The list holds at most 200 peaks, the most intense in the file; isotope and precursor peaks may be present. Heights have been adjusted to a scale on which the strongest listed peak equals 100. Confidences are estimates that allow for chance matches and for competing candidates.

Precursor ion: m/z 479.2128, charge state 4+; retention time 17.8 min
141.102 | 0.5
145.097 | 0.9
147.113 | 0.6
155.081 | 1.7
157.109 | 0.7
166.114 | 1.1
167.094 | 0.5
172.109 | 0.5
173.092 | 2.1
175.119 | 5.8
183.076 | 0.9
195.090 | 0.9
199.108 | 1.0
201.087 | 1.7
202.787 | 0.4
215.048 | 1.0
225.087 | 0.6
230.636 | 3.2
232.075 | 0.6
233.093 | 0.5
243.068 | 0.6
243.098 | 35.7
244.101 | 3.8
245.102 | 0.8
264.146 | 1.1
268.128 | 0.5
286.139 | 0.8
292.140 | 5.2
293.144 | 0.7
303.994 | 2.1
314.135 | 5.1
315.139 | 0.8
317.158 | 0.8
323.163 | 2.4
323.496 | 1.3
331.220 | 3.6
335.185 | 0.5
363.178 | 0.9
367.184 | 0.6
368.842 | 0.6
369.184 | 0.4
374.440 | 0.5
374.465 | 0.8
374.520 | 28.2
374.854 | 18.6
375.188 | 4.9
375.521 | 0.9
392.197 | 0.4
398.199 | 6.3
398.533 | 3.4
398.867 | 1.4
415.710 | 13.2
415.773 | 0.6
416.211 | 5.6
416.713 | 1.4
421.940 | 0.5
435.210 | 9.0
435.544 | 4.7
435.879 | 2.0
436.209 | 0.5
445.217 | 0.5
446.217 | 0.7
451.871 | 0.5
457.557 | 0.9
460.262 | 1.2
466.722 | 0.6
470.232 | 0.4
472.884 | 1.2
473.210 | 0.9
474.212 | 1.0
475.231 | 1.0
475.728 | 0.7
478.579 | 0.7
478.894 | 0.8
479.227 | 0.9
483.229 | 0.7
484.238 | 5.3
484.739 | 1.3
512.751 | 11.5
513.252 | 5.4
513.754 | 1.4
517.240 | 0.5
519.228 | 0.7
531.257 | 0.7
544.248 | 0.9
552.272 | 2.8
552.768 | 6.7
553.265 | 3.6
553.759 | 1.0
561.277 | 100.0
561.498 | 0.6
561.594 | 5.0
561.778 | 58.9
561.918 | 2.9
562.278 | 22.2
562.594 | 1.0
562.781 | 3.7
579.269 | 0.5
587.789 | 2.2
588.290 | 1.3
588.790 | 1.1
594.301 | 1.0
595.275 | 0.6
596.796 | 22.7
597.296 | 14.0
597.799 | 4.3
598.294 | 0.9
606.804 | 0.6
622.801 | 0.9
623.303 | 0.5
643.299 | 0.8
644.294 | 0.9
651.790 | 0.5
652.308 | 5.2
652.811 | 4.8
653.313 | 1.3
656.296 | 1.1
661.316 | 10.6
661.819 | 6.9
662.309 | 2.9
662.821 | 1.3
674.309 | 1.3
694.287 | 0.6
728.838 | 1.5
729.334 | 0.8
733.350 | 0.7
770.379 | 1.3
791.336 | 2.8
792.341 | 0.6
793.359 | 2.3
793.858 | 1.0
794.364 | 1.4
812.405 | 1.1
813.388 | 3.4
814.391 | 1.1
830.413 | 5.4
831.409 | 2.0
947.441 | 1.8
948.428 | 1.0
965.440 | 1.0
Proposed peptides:
1. AC(+57.02)PEEDRPEEDREGPK: 0.90
Modified residues: carbamidomethylation on C2
Chemical formula: C76H120N24O32S
Calculated mass: 1912.8221 Da
Precursor mass error: -0.0 ppm
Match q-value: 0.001
Protein: Mitochondrial ubiquitin ligase activator of NFKB 1 (MUL1, E1BGD5)
Position in protein: 282-297
Organism: Bos taurus
Neutral mass: 1912.822 Da
Identified fragments: 147.11 = y1; 830.41 = y7; 415.71 = y7^2; 606.80 = y10^2; 728.84 = y12^2; 793.36 = y13^2; 561.59 = y14^3; 232.08 = b2; 813.39 = y7-17; 416.21 = y7^2 isotope; 416.71 = y7^2 2nd isotope; 729.33 = y12^2 isotope; 793.86 = y13^2 isotope; 794.36 = y13^2 2nd isotope; 814.39 = y7-17 isotope; 831.41 = y7 isotope

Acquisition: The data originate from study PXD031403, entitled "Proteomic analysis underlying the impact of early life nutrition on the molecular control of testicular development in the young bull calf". Source species: Bos taurus. Recorded for this sample: material: testes parenchyma. Proteolysis was carried out with trypsin. Instrument: Q Exactive, HCD.